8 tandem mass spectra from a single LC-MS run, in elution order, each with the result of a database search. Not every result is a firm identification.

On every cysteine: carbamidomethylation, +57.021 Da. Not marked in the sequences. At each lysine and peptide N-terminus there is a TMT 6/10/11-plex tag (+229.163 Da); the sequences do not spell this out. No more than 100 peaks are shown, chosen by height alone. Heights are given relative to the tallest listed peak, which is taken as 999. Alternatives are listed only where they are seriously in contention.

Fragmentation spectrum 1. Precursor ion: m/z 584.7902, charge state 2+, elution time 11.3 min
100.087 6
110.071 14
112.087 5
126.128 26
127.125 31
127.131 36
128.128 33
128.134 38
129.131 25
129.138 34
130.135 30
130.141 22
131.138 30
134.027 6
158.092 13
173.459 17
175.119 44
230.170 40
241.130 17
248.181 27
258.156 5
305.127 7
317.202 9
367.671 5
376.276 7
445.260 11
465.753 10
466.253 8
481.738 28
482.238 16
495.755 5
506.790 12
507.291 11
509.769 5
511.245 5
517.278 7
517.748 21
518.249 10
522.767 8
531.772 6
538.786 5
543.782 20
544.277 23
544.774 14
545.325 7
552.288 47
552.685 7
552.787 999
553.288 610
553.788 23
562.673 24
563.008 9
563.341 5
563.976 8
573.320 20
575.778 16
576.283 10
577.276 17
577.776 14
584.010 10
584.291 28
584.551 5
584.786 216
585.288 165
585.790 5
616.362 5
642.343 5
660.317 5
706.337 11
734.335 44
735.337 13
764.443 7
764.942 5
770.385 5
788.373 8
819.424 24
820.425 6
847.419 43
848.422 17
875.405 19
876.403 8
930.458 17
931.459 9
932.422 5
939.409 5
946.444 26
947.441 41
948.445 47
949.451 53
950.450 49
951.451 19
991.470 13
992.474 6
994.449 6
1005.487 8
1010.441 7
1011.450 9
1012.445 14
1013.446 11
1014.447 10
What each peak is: nothing assigned
Likeliest peptide: no reliable match
Neutral mass: 1167.566 Da

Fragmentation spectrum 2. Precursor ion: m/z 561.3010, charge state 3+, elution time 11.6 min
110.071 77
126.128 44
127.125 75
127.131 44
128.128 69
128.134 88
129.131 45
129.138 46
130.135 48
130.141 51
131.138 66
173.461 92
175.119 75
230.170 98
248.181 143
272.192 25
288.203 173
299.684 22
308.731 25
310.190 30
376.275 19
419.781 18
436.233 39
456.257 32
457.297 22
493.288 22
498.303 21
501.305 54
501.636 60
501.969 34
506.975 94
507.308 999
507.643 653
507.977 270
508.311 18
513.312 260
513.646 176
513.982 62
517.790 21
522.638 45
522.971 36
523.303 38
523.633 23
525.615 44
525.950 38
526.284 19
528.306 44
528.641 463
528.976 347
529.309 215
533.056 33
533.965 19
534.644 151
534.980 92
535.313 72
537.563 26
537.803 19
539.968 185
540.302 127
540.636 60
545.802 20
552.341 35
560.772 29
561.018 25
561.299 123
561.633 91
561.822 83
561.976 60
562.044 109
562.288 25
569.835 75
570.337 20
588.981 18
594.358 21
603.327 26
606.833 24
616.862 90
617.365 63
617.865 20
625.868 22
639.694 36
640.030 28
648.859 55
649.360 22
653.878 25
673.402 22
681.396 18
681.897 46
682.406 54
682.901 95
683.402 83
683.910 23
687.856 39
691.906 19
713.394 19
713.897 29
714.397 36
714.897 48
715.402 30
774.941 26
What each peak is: nothing assigned
Likeliest peptide: none found
Neutral mass: 1680.881 Da

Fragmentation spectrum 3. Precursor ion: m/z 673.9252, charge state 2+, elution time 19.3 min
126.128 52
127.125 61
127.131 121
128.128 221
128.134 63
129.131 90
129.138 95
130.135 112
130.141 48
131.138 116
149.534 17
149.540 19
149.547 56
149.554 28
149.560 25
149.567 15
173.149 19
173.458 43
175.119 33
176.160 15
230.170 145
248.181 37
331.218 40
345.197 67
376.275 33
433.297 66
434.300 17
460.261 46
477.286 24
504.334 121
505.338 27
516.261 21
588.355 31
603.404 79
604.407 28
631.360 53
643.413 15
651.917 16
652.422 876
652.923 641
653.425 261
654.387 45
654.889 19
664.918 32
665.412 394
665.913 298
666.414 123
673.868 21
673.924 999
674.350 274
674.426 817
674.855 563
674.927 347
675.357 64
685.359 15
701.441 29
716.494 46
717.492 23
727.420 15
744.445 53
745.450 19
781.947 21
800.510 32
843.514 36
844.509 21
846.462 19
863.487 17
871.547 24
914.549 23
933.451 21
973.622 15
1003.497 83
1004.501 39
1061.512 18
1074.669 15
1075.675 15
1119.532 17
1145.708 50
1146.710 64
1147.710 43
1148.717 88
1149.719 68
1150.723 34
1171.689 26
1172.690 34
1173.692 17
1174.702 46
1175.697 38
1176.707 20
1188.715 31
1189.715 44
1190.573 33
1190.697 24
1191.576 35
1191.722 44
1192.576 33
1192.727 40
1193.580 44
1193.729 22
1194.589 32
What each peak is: nothing assigned
Likeliest peptide: unknown
Neutral mass: 1345.836 Da

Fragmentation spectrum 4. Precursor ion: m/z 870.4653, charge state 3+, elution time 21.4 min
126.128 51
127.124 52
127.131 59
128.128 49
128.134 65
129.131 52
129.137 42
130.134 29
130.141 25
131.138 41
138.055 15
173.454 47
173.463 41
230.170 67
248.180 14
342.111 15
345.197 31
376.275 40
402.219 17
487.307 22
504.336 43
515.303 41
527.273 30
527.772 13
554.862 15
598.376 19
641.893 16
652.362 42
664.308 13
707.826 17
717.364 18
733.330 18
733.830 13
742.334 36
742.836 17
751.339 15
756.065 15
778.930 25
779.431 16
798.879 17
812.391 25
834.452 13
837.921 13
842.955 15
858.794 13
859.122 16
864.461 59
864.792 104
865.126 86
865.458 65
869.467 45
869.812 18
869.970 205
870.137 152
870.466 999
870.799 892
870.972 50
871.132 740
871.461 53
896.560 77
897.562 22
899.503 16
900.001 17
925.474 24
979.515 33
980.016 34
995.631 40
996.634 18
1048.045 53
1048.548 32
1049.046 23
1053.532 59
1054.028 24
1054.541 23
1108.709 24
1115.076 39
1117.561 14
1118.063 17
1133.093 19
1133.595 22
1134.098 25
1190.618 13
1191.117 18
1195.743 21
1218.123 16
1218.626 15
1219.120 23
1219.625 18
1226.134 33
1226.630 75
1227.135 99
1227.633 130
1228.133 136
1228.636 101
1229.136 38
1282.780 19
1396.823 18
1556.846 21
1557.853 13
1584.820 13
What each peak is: nothing assigned
Likeliest peptide: not identified
Neutral mass: 2608.374 Da

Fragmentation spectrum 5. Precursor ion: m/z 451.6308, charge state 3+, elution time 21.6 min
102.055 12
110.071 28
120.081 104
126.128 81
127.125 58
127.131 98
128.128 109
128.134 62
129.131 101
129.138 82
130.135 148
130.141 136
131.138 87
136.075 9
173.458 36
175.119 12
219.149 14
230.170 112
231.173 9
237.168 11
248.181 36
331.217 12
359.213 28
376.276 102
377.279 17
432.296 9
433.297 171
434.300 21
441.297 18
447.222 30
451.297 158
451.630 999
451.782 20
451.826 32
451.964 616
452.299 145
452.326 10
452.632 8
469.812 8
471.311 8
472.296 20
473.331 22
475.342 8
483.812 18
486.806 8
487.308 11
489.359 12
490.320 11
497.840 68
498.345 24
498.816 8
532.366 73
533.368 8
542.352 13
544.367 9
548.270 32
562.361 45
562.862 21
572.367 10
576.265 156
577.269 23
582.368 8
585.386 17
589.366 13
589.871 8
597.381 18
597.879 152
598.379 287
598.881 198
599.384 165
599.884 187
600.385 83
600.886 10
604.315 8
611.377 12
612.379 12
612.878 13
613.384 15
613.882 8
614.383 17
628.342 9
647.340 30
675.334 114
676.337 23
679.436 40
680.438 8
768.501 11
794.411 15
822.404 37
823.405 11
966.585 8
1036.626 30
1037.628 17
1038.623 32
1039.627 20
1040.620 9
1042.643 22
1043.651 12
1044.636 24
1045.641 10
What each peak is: y1 at 376.28; y4 at 768.50; y5 2+ at 441.30; b2 at 472.30; b3 at 585.39; precursor 3+ at 451.63; imm. E at 102.06; imm. H at 110.07; cleaved tag at 230.17; reporter ion at 126.13; reporter ion at 127.13; reporter ion at 127.13; reporter ion at 128.13; reporter ion at 128.13; reporter ion at 129.13; reporter ion at 129.14; reporter ion at 130.14; reporter ion at 130.14; reporter ion at 131.14; cleaved tag M+1 at 231.17; y1 M+1 at 377.28; precursor 3+ M+1 at 451.96; precursor 3+ M+2 at 452.30; precursor 3+ M+3 at 452.63
Likeliest peptide: LELVRHK
Est. probability: 0.45
Not ruled out: none close
Neutral mass: 1351.871 Da

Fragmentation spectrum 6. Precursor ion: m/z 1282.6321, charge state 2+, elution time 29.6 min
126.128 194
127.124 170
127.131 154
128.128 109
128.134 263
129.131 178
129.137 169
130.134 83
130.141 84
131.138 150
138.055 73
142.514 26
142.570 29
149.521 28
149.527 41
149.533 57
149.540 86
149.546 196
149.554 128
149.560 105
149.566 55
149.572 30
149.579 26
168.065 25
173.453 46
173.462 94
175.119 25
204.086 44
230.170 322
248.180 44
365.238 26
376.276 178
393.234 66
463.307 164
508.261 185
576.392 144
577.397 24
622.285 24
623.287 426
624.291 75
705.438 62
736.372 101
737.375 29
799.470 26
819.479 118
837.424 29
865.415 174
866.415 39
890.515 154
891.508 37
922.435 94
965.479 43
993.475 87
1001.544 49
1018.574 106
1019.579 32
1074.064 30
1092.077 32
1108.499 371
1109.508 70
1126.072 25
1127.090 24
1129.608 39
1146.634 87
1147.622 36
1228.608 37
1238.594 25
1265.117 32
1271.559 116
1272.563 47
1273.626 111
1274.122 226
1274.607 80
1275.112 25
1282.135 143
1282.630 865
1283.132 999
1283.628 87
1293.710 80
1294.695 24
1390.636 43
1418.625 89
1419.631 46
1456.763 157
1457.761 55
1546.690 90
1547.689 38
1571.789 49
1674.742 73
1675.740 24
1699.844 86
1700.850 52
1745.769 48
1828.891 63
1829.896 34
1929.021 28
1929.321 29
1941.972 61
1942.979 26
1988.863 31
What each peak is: y1 at 376.28; y2 at 463.31; y3 at 576.39; y4 at 705.44; y5 at 819.48; y6 at 890.52; y7 at 1018.57; y8 at 1146.63; y9 at 1293.71; y10 at 1456.76; b1 at 393.23; b2 at 508.26; b3 at 623.29; b4 at 736.37; b5 at 865.42; b6 at 922.44; b7 at 993.48; y7-NH3 at 1001.54; y8-NH3 at 1129.61; a1 at 365.24; a5 at 837.42; a7 at 965.48; precursor-NH3 2+ at 1273.63; precursor 2+ at 1282.14; cleaved tag at 230.17; reporter ion at 126.13; reporter ion at 127.12; reporter ion at 127.13; reporter ion at 128.13; reporter ion at 128.13; reporter ion at 129.13; reporter ion at 129.14; reporter ion at 130.13; reporter ion at 130.14; reporter ion at 131.14; y3 M+1 at 577.40; b3 M+1 at 624.29; b4 M+1 at 737.38; b5 M+1 at 866.42; y7 M+1 at 1019.58; precursor-NH3 2+ M+1 at 1274.12; precursor 2+ M+1 at 1282.63; precursor 2+ M+2 at 1283.13; precursor 2+ M+3 at 1283.63; y10 M+1 at 1457.76
Likeliest peptide: YDDIEGANYFQQANELSK as its M+1 isotope
Est. probability: 0.90
Not ruled out: none close
Neutral mass: 2563.250 Da (M+1 peak)
Stretches of unproven order: none

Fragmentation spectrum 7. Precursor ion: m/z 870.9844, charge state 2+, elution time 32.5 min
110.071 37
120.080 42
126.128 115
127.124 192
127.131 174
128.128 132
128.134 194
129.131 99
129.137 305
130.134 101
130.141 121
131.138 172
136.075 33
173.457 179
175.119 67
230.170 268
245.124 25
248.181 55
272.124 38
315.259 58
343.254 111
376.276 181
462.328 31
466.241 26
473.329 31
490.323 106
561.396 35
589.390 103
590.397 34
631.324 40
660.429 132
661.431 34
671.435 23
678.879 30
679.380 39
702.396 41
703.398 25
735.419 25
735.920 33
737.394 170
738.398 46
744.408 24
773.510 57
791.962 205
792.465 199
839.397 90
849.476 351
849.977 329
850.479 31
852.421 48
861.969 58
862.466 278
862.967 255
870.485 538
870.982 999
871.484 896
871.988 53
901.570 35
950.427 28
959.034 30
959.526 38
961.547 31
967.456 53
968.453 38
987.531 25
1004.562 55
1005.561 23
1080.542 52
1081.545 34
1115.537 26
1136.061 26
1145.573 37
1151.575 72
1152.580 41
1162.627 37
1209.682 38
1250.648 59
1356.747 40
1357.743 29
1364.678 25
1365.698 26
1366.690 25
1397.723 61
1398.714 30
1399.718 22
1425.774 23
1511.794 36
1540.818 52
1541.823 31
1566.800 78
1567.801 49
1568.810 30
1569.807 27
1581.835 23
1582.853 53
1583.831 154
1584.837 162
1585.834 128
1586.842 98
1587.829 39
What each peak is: nothing assigned
Likeliest peptide: none found
Neutral mass: 1739.954 Da

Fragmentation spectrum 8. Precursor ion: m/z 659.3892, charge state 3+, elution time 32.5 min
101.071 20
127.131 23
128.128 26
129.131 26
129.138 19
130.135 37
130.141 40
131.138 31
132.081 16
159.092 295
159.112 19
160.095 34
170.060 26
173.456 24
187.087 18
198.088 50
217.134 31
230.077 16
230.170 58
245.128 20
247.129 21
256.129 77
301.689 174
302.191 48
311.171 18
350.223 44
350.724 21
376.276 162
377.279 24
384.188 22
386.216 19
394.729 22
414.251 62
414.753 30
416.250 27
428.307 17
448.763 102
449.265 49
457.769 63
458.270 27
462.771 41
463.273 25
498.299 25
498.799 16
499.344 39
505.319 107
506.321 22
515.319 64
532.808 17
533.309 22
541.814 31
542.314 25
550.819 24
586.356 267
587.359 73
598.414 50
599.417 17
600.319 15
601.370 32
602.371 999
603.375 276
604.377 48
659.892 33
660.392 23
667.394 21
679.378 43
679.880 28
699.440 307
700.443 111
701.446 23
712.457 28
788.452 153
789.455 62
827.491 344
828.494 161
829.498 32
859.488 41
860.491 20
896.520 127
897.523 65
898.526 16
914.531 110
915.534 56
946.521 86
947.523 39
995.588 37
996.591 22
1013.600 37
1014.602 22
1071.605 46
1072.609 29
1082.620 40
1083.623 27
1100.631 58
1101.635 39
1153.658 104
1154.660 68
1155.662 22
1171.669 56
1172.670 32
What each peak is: nothing assigned
Likeliest peptide: unassigned
Neutral mass: 1975.146 Da

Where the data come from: The origin of the sample is Homo sapiens. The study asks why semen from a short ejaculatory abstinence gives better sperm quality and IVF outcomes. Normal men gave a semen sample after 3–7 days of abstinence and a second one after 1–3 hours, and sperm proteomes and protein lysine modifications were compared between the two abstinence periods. Sample details: material: sperm from semen; clinical group: normal. Proteins were digested with trypsin. Instrument: Orbitrap Fusion; fragmentation: HCD.